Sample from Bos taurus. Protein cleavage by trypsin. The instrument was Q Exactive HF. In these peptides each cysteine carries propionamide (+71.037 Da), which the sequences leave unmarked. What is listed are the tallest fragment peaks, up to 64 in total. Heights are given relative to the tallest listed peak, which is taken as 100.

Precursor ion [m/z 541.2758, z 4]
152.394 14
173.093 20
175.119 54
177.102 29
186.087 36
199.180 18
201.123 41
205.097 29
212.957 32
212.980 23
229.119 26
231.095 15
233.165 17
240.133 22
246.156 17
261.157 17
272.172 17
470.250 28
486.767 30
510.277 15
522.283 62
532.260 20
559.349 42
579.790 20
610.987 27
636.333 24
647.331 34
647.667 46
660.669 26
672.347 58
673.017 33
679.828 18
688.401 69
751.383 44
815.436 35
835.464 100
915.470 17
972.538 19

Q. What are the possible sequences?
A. FGQAEKTELDAHFESLLAR - 0.99

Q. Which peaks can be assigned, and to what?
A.
175.119 y1
177.102 a2
186.087 int GQ
201.123 int SL
205.097 b2
229.119 int LD
246.156 y2
486.767 y8²⁺
522.283 y9²⁺
559.349 y5
579.790 y10²⁺
636.333 y11²⁺
672.347 y18³⁺
688.401 y6
751.383 y13²⁺
815.436 y14²⁺
835.464 y7
915.470 y16²⁺
972.538 y8